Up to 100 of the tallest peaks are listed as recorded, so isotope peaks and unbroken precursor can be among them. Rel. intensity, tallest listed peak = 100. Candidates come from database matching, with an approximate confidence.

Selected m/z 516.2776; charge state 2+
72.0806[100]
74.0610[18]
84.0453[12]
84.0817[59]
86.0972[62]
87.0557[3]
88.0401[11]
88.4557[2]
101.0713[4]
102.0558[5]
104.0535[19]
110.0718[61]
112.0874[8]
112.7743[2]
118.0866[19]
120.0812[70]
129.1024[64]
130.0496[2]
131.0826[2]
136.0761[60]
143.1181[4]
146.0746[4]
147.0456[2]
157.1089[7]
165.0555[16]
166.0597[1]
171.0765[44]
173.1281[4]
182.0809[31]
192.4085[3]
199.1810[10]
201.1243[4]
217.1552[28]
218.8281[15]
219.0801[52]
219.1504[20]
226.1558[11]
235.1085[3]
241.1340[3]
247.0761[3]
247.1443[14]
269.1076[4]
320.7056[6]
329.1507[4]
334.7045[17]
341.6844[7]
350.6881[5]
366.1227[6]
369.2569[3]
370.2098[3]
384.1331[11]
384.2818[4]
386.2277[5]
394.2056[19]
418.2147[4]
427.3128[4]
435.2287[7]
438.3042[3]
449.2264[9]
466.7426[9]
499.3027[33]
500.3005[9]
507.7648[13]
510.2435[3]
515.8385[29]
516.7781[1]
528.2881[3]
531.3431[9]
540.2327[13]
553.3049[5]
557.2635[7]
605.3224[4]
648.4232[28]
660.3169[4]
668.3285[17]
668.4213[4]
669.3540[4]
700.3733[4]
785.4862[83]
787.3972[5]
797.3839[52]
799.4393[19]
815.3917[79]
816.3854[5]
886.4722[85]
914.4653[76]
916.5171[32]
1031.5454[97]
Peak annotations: y1 +V (118.0866), y2 +V (217.1552), y5 +RKF (648.4232), y6 +H (785.4862), y7 +M (916.5171), b2 +DM (247.0761), b3 +H (384.1331), b4 +R (540.2327), b5 +K (668.3285), b6 +F (815.3917), b7 +V (914.4653), b3-18 (366.1227), b6-18 (797.3839), b7-17^2 (449.2264), a1 (88.0401), a2 (219.0801), a6 (787.3972), a7 (886.4722), parent-17^2 (507.7648), parent (1031.5454), int FV-28 (219.1504), int FV (247.1443), int MH (269.1076), int RKFV (531.3431), int MHRK (553.3049), immonium V (72.0806), immonium K-17 (84.0817), immonium M (104.0535), immonium H (110.0718), immonium R-17 (112.0874), immonium F (120.0812)
Sequence: DMHRKFVV (confidence 99%)
Calculated mass: 1030.5382 Da
Precursor error: +2.4 ppm
Share of listed intensity explained: 63%
Backbone bonds with an ion: 7 of 7
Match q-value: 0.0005
Organism: Homo sapiens
Order not fixed by the main ion series: none

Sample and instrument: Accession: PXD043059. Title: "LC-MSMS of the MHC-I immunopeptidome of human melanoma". Sample origin: Homo sapiens. Which protease was used? None; the peptides were measured undigested. Analysis was carried out on orbitrap.